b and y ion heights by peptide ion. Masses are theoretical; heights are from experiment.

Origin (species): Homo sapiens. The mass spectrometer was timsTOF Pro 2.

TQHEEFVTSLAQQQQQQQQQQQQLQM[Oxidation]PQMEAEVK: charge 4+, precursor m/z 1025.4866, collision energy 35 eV
446.261	85 = y4+
466.231	100 = y8++
539.749	24 = y9++
603.778	53 = y10++
622.301	63 = b11++
625.258	31 = b5+
660.320	76 = y11++
686.331	80 = b12++
814.389	55 = b14++
834.403	54 = y7+
852.408	44 = y14++
871.394	45 = b7+
916.438	80 = y15++
931.455	51 = y8+
980.467	73 = y16++
1044.496	66 = y17++
1078.491	37 = y9+
1134.536	67 = b19++
1206.549	29 = y10+
1236.584	64 = y20++
1447.195	21 = b24++

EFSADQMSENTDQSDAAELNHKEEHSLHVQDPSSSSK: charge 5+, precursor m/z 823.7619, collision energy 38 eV
592.294	100 = y6+
636.315	94 = y12++
678.273	47 = b6+
707.321	68 = y7+
809.313	63 = b7+
835.379	56 = y8+
934.448	78 = y9+
1071.506	16 = y10+
1422.586	7 = b25++

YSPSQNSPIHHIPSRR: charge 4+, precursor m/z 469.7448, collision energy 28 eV
251.103	35 = b2+
383.228	54 = y6++
451.757	47 = y7++
515.305	44 = y4+
556.825	47 = y9++
600.341	59 = y10++
628.389	39 = y5+
657.363	100 = y11++
721.392	24 = y12++
764.908	53 = y13++
765.448	31 = y6+
813.435	47 = y14++
851.426	44 = b15++
1015.591	65 = y8+

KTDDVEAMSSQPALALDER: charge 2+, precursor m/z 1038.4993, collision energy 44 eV
304.162	67 = y2+
460.204	49 = b4+
532.273	100 = y4+
559.272	28 = b5+
603.310	41 = y5+
688.315	23 = b6+
716.394	29 = y6+
759.352	45 = b7+
787.431	36 = y7+
884.484	54 = y8+
890.392	15 = b8+
977.424	46 = b9+
1012.542	66 = y9+
1064.456	29 = b10+
1099.574	37 = y10+
1186.606	41 = y11+
1192.515	5 = b11+
1317.647	35 = y12+
1388.684	29 = y13+

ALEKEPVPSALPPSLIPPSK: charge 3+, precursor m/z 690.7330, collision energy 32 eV
234.145	20 = y2+
334.684	47 = b6++
428.250	83 = y4+
468.282	100 = y9++
476.261	28 = b9++
511.779	31 = b10++
568.322	26 = b11++
652.385	29 = y13++
654.419	16 = y6+
668.361	22 = b6+
767.430	37 = b7+
838.503	18 = y8+
935.556	22 = y9+
1022.552	16 = b10+
1135.636	29 = b11+
1303.762	17 = y13+

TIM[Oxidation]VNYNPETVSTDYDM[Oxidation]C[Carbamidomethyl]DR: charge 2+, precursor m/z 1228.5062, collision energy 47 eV
362.174	84 = b3+
575.286	93 = b5+
852.392	73 = b7+
1078.487	89 = b9+
1091.377	50 = y8+
1178.409	100 = y9+
1278.604	92 = b11+
1604.620	48 = y13+